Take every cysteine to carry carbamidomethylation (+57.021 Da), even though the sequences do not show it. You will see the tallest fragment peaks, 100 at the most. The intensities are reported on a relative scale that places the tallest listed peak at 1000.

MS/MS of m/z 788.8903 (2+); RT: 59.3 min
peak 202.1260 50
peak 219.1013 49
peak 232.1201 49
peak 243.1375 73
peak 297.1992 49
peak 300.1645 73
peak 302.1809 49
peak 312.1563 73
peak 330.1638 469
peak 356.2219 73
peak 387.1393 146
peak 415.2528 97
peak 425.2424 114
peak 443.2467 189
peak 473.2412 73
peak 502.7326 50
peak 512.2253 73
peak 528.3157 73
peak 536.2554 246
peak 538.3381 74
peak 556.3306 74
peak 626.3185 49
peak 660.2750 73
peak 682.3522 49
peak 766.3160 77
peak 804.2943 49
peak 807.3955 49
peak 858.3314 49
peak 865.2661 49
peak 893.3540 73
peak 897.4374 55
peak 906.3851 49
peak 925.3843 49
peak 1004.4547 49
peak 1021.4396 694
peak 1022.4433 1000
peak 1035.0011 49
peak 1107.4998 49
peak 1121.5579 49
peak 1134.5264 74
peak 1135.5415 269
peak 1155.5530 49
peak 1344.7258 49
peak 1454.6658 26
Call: SLELLPECVCASAK [strong]
PTMs: only the fixed ones
Chemical formula: C66H113N17O23S2
Calculated mass: 1575.7637 Da
Precursor error: +1.5 ppm
Share of listed intensity explained: 35%
Backbone bonds with an ion: 3 of 13
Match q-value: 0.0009
Measured neutral mass: 1575.766 Da
Stretches of unproven order: S1-E3, P6-K14
Peak labels: 312.1563 -> b3-18; 330.1638 -> b3; 415.2528 -> a4; 425.2424 -> b4-18; 443.2467 -> b4; 556.3306 -> b5; 906.3851 -> y8-18; 1021.4396 -> y9; 1134.5264 -> y10

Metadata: The sample was obtained from Oncorhynchus mykiss. The sample: material: posterior intestinal mucosa; treatment: mock exposure (sterile tryptic soya broth); time: 3 days post exposure; extract: FASP tryptic digest. The protein sample was treated with trypsin for digestion. Instrument | TripleTOF 5600.